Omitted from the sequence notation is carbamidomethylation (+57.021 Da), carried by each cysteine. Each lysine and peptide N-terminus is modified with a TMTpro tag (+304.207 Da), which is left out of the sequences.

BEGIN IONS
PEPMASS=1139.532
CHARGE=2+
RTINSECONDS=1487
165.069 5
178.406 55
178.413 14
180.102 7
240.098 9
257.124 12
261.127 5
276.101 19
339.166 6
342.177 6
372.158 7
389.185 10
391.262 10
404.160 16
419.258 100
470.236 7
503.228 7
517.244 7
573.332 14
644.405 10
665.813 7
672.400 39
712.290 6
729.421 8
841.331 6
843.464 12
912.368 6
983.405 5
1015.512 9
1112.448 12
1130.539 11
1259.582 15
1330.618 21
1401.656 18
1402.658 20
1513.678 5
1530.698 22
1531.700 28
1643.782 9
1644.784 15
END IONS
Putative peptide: NPGVGNGDDEAAELM(+15.99)QQVN
Conf.: 0.99
Modifications: oxidation on M15
Chemical formula: C86[13C]7H149N25[15N]2O37S
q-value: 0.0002
Organism: Homo sapiens
Measured neutral mass: 2277.049 Da
Specificity: one end was not made by the enzyme
Residues the ladder does not order: P2-G3, G7-D8, M15-N19
Labelled peaks: int QQ (257.124), int LM(+15.99) (261.127), int M(+15.99)Q (276.101), y3-H2O (342.177), int LM(+15.99)Q (389.185), a1 (391.262), int M(+15.99)QQ (404.160), b1 (419.258), y4-H2O (470.236), int M(+15.99)QQV (503.228), int LM(+15.99)QQ (517.244), b3 (573.332), a4 (644.405), b4 (672.400), b5 (729.421), b6 (843.464), b8 (1015.512), b9 (1130.539), b10 (1259.582), b11 (1330.618), b12 (1401.656), b12 isotope (1402.658), b13-NH3 (1513.678), b13 (1530.698), b13 isotope (1531.700), b14 (1643.782), b14 isotope (1644.784)

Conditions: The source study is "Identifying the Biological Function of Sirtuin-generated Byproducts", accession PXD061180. organism=Homo sapiens. Conditions of this sample: strain: HCT116; material: cell lysate; extract: soluble fraction after 48-58 °C heat gradient; multiplexed treatments: water control, O-acetyl-ADP-ribose, ADP-ribose, nicotinamide, NAD, AMP (1 mM each). Cleaved with trypsin. Instrument used: Orbitrap Fusion Lumos. Fragmentation used: HCD.